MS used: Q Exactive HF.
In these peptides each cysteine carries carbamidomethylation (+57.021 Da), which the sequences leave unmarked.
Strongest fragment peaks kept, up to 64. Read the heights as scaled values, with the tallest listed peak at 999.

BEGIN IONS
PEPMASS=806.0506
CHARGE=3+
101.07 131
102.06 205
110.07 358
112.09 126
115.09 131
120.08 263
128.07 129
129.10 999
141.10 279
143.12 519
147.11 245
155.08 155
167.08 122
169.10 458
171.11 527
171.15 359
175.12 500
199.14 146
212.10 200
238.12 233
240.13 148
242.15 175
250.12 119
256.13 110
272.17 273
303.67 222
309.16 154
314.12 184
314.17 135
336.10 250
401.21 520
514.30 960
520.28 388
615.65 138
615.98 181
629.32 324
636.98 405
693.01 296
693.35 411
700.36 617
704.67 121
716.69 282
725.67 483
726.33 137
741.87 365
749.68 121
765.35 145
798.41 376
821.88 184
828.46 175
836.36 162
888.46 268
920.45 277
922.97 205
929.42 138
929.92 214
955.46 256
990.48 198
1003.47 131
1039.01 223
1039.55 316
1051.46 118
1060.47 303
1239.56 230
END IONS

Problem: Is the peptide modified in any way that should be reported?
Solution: Yes, the peptide is modified: phosphorylation on S6 and oxidation on M8.

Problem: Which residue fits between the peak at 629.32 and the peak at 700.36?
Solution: The residue matching the gap of 71.04 is alanine (A), residue mass 71.04.

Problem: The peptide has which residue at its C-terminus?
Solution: R = arginine.

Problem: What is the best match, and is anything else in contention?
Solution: GIAPAS(ph)PM(ox)LGNASNPNKADIPER (prob. 0.99)

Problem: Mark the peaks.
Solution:
102.06 → Imm-E
112.09 → Imm-R-NH3
143.12 → a2
171.11 → b2
175.12 → y1
240.13 → int. APA
242.15 → b3
336.10 → int. PAS(ph)
401.21 → y3
514.30 → y4
520.28 → y9²⁺
629.32 → y5
700.36 → y6
725.67 → y20³⁺
741.87 → y14²⁺
798.41 → y15²⁺
828.46 → y7
888.46 → y17-CH4SO²⁺
920.45 → y17²⁺
990.48 → y19-H3PO4²⁺
1039.01 → y20-H3PO4²⁺
1039.55 → y9